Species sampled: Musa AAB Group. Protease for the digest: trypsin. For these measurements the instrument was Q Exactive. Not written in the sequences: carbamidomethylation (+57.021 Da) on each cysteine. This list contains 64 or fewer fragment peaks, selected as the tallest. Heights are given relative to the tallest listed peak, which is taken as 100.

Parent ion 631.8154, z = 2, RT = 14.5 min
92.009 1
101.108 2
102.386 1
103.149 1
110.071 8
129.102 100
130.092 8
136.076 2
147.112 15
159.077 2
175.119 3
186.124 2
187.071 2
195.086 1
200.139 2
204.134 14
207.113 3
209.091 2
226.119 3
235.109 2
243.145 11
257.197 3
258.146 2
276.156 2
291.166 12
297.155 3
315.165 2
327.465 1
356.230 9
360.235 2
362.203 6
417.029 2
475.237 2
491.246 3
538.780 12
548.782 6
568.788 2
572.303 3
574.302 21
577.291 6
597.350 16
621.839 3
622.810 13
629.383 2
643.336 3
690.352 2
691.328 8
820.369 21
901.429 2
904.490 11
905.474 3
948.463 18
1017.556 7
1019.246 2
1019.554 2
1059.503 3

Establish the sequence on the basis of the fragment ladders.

The precursor ion (m/z 631.8154, charge 2+) has a neutral mass of 1261.616 Da.

Take water plus a proton (19.018) as the start and read the y series from the C-terminus:
y1 147.112: +128.094 = K
y2 204.134: +57.022 = G
y3 291.166: +87.032 = S
y4 362.203: +71.037 = A
y5 491.246: +129.043 = E
y7 691.328: +200.082 = maybe A + E; order not shown
y8 820.369: +129.041 = E
y9 948.463: +128.094 = K
Gap between the last y ion and the whole peptide (MH+): 314.16 = maybe K + W; order not shown

b-ion ladder, read starting at the N-terminus, from a single proton (1.007):
b(n) 187.071: +186.064 = maybe W, or A + D, or E + G; order not shown
b(n) 315.165: +128.094 = K
b(n) 572.303: +257.138 = maybe E + K, or R + T; order not shown
b(n) 643.336: +71.033 = A
b(n) 901.429: +258.093 = a mass that would fit E + E
b(n) 1059.503: +158.074 = maybe A + S, or G + T; order not shown
Difference between MH+ less water and the last b ion: 185.11 = maybe G + K; order not shown

Across the two ladders, b 643.336 to the complement of y 491.246: 129.05 = E

So far the sequence reads <186.064>KKEAEEASGK, with masses in place of the unread parts.

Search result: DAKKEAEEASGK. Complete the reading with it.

DA accounts for the 186.064 gap (calc. 186.064).
Whole peptide: calculated 1261.615 Da, measured 1261.616.

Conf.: near certain
Fragment matches: [(101.108, "immonium K"), (129.102, "y1-H2O"), (147.112, "y1"), (159.077, "a2"), (186.124, "y2-H2O"), (187.071, "b2"), (200.139, "internal AK"), (204.134, "y2"), (257.197, "internal KK"), (258.146, "internal KE"), (291.166, "y3"), (297.155, "b3-H2O"), (315.165, "b3"), (362.203, "y4"), (491.246, "y5"), (538.780, "y10++"), (572.303, "b5"), (574.302, "y11++"), (622.810, "precursor-H2O++"), (643.336, "b6"), (691.328, "y7"), (820.369, "y8"), (901.429, "b8"), (948.463, "y9"), (1059.503, "b10")]
Another precursor seems to contribute: NKITITNDKGR, 2+, precursor 630.36. Ions: y1 175.119, b2 243.145, b3 356.230, y3 360.235, y6 690.352, y8 904.490